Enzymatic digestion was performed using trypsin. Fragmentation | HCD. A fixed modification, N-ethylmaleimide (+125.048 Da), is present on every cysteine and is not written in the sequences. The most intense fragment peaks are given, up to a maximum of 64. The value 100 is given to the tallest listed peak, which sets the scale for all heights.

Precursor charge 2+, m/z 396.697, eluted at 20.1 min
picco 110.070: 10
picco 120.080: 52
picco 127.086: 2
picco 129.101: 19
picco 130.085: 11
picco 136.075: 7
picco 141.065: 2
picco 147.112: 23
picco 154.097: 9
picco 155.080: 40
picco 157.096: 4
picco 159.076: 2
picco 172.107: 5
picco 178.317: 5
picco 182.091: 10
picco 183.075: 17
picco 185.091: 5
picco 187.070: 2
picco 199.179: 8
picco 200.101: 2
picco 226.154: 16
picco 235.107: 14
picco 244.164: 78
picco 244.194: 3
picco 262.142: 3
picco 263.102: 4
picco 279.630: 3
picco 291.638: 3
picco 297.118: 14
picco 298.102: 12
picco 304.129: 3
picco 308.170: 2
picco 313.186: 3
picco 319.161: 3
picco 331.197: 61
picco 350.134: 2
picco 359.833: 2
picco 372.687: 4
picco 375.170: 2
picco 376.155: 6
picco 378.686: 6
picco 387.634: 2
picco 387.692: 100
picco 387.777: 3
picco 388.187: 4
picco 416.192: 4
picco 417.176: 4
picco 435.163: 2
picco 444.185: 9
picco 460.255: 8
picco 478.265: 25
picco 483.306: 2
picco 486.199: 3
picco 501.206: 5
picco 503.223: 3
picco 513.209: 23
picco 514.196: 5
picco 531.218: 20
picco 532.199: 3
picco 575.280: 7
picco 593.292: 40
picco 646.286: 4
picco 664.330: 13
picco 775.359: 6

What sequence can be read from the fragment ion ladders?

The neutral mass of the precursor (m/z 396.697, 2+) is 791.379 Da.

y ladder, read from the C-terminal end, beginning with water plus a proton (19.018):
y1 147.112: +128.094 = K
y2 244.164: +97.052 = P
y3 331.197: +87.033 = S
y4 478.265: +147.068 = F
y5 593.292: +115.027 = D
y6 664.330: +71.038 = A
The last y ion falls 128.06 short of MH+, which corresponds to Q

From a start of one proton (1.007), the b ions read from the N-terminal end:
b2 200.101: +199.094 = a gap that may be A + Q (this step gives no order)
b ion 646.286: +446.185 = a stretch that the mass alone does not identify
The last b ion falls 128.09 short of MH+ minus water, which corresponds to K

Peptide matched to the spectrum: QADFSPK, computed mass 791.381 Da.

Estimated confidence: high
Annotated peaks: [(147.112, "y1"), (244.164, "y2"), (331.197, "y3"), (478.265, "y4"), (593.292, "y5"), (664.330, "y6"), (200.101, "b2"), (646.286, "b6"), (129.101, "y1-H2O"), (130.085, "y1-NH3"), (226.154, "y2-H2O"), (313.186, "y3-H2O"), (460.255, "y4-H2O"), (575.280, "y5-H2O"), (182.091, "b2-H2O"), (183.075, "b2-NH3"), (297.118, "b3-H2O"), (298.102, "b3-NH3"), (444.185, "b4-H2O"), (531.218, "b5-H2O"), (532.199, "b5-NH3"), (172.107, "a2"), (387.692, "parent-H2O++"), (388.187, "parent-NH3++"), (157.096, "int SP-CO"), (159.076, "int AD-CO"), (185.091, "int SP"), (187.070, "int AD"), (235.107, "int FS"), (263.102, "int DF"), (350.134, "int DFS"), (120.080, "Imm-F")]